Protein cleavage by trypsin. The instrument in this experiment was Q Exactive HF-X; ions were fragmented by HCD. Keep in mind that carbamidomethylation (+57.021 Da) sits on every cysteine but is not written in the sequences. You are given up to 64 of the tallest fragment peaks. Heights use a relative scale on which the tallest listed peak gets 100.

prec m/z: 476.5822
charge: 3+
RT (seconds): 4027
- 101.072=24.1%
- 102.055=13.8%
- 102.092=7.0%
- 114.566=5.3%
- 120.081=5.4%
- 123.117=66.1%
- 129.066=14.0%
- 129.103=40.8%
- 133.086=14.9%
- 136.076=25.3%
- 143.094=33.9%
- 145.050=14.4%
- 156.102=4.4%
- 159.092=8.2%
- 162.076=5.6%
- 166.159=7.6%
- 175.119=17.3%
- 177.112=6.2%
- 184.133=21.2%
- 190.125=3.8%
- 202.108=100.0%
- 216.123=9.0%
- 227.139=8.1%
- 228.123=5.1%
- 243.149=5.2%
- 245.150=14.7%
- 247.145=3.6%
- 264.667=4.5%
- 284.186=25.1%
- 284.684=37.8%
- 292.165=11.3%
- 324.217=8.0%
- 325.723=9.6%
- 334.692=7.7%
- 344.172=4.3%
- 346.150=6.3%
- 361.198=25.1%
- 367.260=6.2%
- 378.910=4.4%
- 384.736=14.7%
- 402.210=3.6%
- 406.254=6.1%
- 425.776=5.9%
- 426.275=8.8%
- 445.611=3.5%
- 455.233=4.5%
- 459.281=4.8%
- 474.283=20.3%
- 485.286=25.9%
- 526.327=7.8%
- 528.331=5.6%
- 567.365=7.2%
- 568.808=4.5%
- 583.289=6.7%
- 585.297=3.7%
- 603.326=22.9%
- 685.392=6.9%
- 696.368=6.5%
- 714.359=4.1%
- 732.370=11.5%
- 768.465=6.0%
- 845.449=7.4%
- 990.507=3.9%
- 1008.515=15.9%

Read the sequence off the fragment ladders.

Precursor record: m/z 476.5822 | charge 3+ | neutral mass 1426.725 Da.

Reading the y ions from the C-terminus, with water plus a proton (19.018) as the start:
y1 175.119: +156.101 = R
y2 361.198: +186.079 = W
y3 474.283: +113.085 = L/I
y4 603.326: +129.043 = E
y5 732.370: +129.044 = E
y6 845.449: +113.079 = L/I
y7 1008.515: +163.066 = Y
Beyond the last y ion, up to the whole peptide (MH+): 419.22 = an unread stretch

b series, reading in from the N-terminus, initial value a proton (1.007):
b? 129.066: +128.059 = possibly Q, or A + G (order not shown)
b? 583.289: +454.223 = an unread stretch
b? 696.368: +113.079 = L/I

Across the two ladders, b 129.066 to the complement of y 1008.515: 291.16 = possibly K + Y (order not shown)

So far the sequence reads {128.059}{291.16}YLEELWR, with masses in place of the unread parts. Mass does not tell L from I, so L stands for either.

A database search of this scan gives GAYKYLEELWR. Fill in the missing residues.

- GA: calculated 128.059, observed 128.059
- YK: calculated 291.158, observed 291.16
Its calculated mass is 1426.725 Da, and the precursor gives 1426.725.

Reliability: 0.99
Identified fragments: 175.119 = y1, 361.198 = y2, 474.283 = y3, 603.326 = y4, 732.370 = y5, 845.449 = y6, 1008.515 = y7, 568.808 = y8++, 129.066 = b2, 583.289 = b5, 696.368 = b6, 344.172 = y2-NH3, 714.359 = y5-H2O, 990.507 = y7-H2O, 402.210 = b4-H2O, 101.072 = a2, 455.233 = int(YKY), 102.055 = imm. E, 136.076 = imm. Y, 159.092 = imm. W